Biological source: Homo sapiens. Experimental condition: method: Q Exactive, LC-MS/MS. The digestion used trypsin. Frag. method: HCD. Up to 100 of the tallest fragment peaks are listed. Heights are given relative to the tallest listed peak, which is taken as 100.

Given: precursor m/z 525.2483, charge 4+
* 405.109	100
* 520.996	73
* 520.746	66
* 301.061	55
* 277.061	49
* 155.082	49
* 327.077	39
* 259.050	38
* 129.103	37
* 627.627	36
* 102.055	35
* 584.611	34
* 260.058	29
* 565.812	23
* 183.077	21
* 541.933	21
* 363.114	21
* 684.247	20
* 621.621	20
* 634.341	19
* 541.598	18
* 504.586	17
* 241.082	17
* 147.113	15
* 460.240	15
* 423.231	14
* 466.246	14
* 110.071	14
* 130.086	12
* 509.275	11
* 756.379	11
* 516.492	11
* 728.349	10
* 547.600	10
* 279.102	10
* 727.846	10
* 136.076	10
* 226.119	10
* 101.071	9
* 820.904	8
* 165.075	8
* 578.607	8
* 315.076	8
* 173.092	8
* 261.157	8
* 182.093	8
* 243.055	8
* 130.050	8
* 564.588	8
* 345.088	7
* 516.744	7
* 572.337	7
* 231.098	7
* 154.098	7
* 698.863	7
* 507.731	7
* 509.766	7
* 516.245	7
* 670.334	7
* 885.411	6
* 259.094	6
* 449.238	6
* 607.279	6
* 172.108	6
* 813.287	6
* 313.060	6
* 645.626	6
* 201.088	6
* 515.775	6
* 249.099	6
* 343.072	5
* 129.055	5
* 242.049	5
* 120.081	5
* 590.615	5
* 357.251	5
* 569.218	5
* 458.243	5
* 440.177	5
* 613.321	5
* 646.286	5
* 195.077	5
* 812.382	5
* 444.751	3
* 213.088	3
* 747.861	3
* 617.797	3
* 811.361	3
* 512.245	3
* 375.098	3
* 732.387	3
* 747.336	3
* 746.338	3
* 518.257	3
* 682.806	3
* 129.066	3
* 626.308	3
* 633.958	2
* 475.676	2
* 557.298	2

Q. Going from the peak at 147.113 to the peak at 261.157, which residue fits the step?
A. Gap 114.044: asparagine (N), residue mass 114.043.

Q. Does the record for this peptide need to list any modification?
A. Nope.

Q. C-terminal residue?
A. K = lysine.

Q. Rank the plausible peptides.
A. QAEEEDEHLERTLEQNK - confident

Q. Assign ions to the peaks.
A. 147.113 y1; 261.157 y2; 518.257 y4; 732.387 y6; 444.751 y7++; 509.275 y8++; 565.812 y9++; 634.341 y10++; 423.231 y10+++; 698.863 y11++; 466.246 y11+++; 756.379 y12++; 504.586 y12+++; 820.904 y13++; 547.600 y13+++; 885.411 y14++; 590.615 y14+++; 129.103 y1-H2O; 130.086 y1-NH3; 613.321 y5-H2O; 557.298 y9-NH3++; 747.861 y12-NH3++; 812.382 y13-NH3++; 182.093 b2-H2O; 183.077 b2-NH3; 440.177 b4-H2O; 569.218 b5-H2O; 684.247 b6-H2O; 813.287 b7-H2O; 475.676 b8-H2O++; 101.071 a1; 172.108 a2; 520.746 parent-H2O++++; 520.996 parent-NH3++++; 102.055 imm E; 110.071 imm H

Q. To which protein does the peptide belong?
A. EH domain-binding protein 1 (EHBP1, Q8NDI1), residues 1202 to 1218.

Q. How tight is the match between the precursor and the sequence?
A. Theoretical m/z = 525.2475, thus error = +1.4 ppm.

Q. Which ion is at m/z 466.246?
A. Assignment for m/z 466.246: y11+++, i.e. the last 11 residues (EHLERTLEQNK), charge 3+.

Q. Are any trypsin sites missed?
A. Cleavage did not occur after R11; the total is 1.